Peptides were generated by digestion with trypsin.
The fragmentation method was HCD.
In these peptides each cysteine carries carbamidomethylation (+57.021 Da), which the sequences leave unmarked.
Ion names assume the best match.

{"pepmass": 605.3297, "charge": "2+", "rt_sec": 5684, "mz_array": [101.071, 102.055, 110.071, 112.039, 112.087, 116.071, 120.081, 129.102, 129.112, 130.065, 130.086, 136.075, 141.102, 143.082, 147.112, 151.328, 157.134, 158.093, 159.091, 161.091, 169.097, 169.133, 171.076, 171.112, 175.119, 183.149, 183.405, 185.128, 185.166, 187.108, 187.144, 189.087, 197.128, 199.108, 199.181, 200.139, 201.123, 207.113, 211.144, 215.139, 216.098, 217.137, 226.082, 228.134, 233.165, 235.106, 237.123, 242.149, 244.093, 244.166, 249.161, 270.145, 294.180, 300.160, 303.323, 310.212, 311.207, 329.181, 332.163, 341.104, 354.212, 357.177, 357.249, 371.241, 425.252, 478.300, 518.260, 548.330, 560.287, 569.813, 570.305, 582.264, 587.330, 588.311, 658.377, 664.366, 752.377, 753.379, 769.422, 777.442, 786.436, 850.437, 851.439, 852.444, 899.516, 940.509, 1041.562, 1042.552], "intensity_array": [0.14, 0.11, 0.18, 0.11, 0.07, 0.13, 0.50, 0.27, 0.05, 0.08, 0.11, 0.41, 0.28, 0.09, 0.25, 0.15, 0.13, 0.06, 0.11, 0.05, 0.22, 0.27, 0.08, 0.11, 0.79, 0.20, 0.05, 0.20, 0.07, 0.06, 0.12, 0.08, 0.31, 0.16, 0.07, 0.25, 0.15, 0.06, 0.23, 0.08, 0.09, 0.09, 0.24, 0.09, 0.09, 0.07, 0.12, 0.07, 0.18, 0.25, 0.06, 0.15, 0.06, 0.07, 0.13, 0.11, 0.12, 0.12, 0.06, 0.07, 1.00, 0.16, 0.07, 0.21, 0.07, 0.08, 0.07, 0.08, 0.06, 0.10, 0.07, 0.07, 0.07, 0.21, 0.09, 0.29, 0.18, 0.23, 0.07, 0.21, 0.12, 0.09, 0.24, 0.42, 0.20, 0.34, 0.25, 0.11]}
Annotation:
* 147.112 = y1
* 478.300 = y4
* 664.366 = y6
* 777.442 = y7
* 940.509 = y8
* 1041.562 = y9
* 569.813 = y10²⁺
* 169.097 = b2
* 270.145 = b3
* 129.102 = y1-H2O
* 130.086 = y1-NH3
* 141.102 = a2
* 242.149 = a3
* 102.055 = imm. E
* 120.081 = imm. F
* 136.075 = imm. Y
Candidate: APTYLGEFALK
Estimated probability: 0.99
Mods: none
Chemical formula: C58H88N12O16
Precursor mass error: +0.6 ppm
Bond coverage: 7 of 10
Observed mass: 1208.645 Da
Peptide ends: one end was not made by the enzyme
Order not shown by the fragments: G6-E7, F8-L10